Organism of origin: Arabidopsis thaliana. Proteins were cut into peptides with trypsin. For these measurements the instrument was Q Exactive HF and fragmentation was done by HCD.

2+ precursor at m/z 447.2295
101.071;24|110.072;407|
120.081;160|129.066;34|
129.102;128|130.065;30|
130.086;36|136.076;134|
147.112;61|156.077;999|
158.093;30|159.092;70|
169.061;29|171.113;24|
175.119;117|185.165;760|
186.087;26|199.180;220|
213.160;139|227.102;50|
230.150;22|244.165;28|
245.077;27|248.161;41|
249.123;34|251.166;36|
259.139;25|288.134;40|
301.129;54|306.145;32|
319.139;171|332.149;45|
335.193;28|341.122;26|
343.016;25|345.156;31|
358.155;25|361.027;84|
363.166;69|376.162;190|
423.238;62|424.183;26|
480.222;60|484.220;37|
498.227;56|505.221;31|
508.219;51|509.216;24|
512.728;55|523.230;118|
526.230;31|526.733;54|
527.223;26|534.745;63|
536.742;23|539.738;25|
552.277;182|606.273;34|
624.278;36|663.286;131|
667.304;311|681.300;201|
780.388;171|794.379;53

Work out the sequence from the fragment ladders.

The precursor at m/z 447.2295, charge 2+, has a neutral mass of 892.444 Da.

y ladder (C-terminus first), start = water + proton (19.018):
y1 156.077: +137.059 = H
y2 319.139: +163.062 = Y
y3 376.162: +57.023 = G
y4 523.230: +147.068 = F
y5 624.278: +101.048 = T
y6 681.300: +57.022 = G
y7 794.379: +113.079 = L/I
From the end of the y ladder to the whole peptide (MH+): 99.07 = V

With a calculated mass of 892.444 Da, VLGTFGYH is the matched peptide. The ladders do not distinguish L from I.

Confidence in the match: 0.99
Fragment assignments:
* 110.072 = immonium H
* 120.081 = immonium F
* 136.076 = immonium Y
* 156.077 = y1
* 171.113 = int. LG
* 185.165 = a2
* 213.160 = b2
* 249.123 = int. TF
* 288.134 = int. GTF-H2O
* 301.129 = y2-H2O
* 306.145 = int. GTF
* 319.139 = y2
* 332.149 = y6-H2O²⁺
* 363.166 = int. GTFG
* 376.162 = y3
* 505.221 = y4-H2O
* 523.230 = y4
* 606.273 = y5-H2O
* 624.278 = y5
* 663.286 = y6-H2O
* 681.300 = y6
* 794.379 = y7